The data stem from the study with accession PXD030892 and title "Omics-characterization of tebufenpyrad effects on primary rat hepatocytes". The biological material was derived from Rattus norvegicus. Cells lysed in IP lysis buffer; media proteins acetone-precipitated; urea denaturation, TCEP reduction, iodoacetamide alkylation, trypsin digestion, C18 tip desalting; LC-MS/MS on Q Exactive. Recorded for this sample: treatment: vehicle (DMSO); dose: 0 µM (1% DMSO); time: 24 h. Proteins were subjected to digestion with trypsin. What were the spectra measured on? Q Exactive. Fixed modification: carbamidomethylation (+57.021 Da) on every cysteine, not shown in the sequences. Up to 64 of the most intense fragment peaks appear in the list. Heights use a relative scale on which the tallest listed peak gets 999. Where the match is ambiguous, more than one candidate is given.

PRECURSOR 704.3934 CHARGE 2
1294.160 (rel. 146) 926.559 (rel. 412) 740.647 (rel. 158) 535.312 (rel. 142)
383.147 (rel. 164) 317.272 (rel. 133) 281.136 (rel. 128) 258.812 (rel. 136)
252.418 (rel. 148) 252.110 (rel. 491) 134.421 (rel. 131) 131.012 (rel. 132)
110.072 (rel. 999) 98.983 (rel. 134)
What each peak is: imm. H at 110.072; b2 at 252.110; b3 at 383.147; y8 at 926.559
What it could be:
- HNMVVISPILER (90%)
Elemental formula: C62H106N18O17S
Error: +1.3 ppm
Intensity explained: 60%
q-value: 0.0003
Species: Rattus norvegicus
Stretches of unproven order: H1-N2, V5-R12